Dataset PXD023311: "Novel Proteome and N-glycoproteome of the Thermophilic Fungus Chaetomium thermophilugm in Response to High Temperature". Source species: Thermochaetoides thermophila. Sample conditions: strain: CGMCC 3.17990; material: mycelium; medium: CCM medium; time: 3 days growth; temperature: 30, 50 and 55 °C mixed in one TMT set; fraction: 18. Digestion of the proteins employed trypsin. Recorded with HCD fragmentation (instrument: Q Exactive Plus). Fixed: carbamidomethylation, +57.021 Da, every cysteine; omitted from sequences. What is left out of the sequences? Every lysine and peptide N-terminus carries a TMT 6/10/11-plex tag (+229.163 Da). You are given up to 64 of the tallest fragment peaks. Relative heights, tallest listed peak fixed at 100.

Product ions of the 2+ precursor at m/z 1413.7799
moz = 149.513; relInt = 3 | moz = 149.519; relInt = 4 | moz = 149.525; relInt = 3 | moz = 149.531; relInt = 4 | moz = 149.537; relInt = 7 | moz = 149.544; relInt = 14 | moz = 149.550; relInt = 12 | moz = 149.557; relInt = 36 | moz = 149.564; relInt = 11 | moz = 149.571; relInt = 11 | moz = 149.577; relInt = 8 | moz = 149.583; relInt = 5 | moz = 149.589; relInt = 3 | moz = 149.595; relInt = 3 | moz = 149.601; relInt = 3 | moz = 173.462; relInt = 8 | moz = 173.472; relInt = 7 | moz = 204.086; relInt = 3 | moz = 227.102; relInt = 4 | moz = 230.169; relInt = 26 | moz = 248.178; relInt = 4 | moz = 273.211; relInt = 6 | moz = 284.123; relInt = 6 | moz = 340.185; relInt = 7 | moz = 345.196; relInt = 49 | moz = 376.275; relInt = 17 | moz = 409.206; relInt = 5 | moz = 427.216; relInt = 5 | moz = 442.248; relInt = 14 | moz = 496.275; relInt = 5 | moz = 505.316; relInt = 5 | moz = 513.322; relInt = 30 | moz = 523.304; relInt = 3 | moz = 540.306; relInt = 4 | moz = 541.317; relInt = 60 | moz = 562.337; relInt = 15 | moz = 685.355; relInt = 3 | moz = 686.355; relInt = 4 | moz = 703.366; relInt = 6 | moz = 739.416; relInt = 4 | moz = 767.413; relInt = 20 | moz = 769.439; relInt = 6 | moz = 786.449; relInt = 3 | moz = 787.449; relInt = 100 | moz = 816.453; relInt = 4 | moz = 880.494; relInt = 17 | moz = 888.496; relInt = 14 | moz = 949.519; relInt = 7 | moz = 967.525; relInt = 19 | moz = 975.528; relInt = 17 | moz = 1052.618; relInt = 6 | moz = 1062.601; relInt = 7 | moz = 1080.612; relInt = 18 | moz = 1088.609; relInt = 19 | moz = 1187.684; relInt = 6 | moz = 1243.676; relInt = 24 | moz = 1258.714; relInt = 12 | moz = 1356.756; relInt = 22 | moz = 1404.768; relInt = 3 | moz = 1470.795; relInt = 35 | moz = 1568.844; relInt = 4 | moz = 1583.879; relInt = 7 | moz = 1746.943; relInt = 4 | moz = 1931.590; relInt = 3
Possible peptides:
1) DPVPELSIYLPDAVLSTPQGEK - 99%
PTMs: only the fixed ones | Chemical formula: C123[13C]8H210N26[15N]2O40 | Monoisotopic mass: 2825.5468 Da | Intensity explained: 77% | Bond coverage: 18 of 21 | Source protein: PH domain-containing protein (CTHT_0043960, G0S8Z2) | Position in protein: 408-429 | Organism: Chaetomium thermophilum | Stretches of unproven order: P4-E5, P11-D12, P18-Q19
Annotation: [(787.449, "y5"), (541.317, "b3"), (345.196, "b1"), (1470.795, "y12"), (513.322, "a3"), (230.169, "tag ion"), (1243.676, "b9"), (1356.756, "b10"), (767.413, "b5"), (1088.609, "y8"), (967.525, "b7"), (1080.612, "b8"), (975.528, "y7"), (880.494, "b6"), (376.275, "y1"), (562.337, "y3"), (888.496, "y6"), (442.248, "b2"), (1258.714, "y10"), (340.185, "internal-PEL"), (949.519, "b7-H2O"), (1062.601, "b8-H2O"), (1583.879, "y13"), (284.123, "internal-PDA"), (1187.684, "y9"), (703.366, "internal-PELSIY"), (769.439, "y5-H2O"), (1052.618, "a8"), (496.275, "internal-PDAVL"), (505.316, "y2"), (427.216, "internal-PELS"), (739.416, "a5"), (1568.844, "b12"), (227.102, "internal-PE"), (1746.943, "y14"), (1404.768, "precursor-H2O++"), (523.304, "b3-H2O")]